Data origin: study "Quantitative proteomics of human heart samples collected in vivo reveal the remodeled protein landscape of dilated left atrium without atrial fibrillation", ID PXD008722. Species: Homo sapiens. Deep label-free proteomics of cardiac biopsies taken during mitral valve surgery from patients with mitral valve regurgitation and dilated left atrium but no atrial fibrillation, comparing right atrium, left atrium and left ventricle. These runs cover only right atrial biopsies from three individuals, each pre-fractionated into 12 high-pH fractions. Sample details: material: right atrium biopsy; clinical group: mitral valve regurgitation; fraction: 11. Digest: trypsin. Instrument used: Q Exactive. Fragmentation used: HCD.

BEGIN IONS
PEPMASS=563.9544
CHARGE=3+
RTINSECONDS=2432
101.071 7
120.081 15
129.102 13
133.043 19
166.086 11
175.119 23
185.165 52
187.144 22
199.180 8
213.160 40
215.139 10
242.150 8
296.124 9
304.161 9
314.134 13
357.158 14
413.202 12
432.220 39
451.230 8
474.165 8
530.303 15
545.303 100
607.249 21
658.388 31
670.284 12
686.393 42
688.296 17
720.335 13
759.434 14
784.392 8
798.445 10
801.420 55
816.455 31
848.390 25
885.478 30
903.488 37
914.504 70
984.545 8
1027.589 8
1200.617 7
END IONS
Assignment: LTC(cam)PSEVSGTILQER
Certainty: very high
Close rivals: none close
PTMs: carbamidomethylation on C3
Formula: C70H120N20O26S
Intensity explained: 55%
Backbone bonds with an ion: 10 of 14
Identified fragments: 101.071 is immonium Q | 133.043 is immonium C(cam) | 175.119 is y1 | 187.144 is a2 | 215.139 is b2 | 242.150 is internal LQ | 296.124 is internal PSE-H2O | 304.161 is y2 | 314.134 is internal PSE | 357.158 is b3-H2O | 413.202 is internal PSEV | 432.220 is y3 | 474.165 is internal C(cam)PSE | 545.303 is y4 | 658.388 is y5 | 670.284 is b6-H2O | 688.296 is b6 | 759.434 is y6 | 798.445 is y7-H2O | 816.455 is y7 | 885.478 is y8-H2O | 903.488 is y8 | 984.545 is y9-H2O | 1200.617 is y11-H2O